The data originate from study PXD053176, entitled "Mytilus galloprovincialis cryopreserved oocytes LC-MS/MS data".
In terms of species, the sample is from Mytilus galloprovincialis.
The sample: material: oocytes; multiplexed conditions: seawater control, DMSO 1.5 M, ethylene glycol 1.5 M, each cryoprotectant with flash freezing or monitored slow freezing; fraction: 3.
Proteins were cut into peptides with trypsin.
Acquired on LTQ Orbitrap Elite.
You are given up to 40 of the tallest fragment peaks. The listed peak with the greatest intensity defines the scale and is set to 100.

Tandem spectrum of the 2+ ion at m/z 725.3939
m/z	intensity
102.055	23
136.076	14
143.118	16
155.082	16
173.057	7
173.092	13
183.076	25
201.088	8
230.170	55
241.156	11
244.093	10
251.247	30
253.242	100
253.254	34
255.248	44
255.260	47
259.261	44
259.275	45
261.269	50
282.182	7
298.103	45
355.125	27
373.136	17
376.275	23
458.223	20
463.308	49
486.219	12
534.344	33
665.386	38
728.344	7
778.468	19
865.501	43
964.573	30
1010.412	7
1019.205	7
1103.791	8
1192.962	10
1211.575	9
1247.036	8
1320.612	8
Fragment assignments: 102.055 is a1, 173.092 is a2, 183.076 is b2-18, 201.088 is b2, 230.170 is whole tag, 244.093 is int ADG, 298.103 is b3-18, 355.125 is b4-18, 373.136 is b4, 376.275 is y1, 458.223 is a5, 463.308 is y2, 486.219 is b5, 534.344 is y3, 665.386 is y4, 778.468 is y5, 865.501 is y6, 964.573 is y7
Peptide call: EADGIVSLMASK[TMT6plex]
Probability correct: 0.99
Modifications: a TMT 6/10/11-plex tag on K12
Calculated monoisotopic mass: 1448.7748 Da
Precursor error: -1.1 ppm
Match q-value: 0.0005
Residues whose order the peaks leave open: E1-A2, D3-G4